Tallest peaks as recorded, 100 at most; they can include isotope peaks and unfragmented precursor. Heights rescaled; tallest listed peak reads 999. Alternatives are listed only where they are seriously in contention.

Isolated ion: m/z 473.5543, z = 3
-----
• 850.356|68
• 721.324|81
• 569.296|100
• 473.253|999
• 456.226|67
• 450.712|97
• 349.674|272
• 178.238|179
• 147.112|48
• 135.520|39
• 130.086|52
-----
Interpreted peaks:
b(5)^2: 349.674
b(4): 569.296
b(7)^2: 450.712
y(6): 721.324
y(7): 850.356
y(1)-NH3: 130.086
y(1): 147.112
Proposed sequence: QRFHEMAEQDK
Confidence in the match: 90%
Matched intensity: 36% | Precursor neutral mass: 1417.641 Da

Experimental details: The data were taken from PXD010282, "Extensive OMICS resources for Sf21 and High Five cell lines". Species listed for the study: Spodoptera frugiperda and Trichoplusia ni. Sample conditions: strain: High Five; material: cells; extract: tryptic peptides, high pH reversed-phase prefractionated; method: MaxQuant Andromeda peak list, HCD FTMS. The protein sample was treated with trypsin for digestion. Note that fragments of known charge are reported as if singly charged.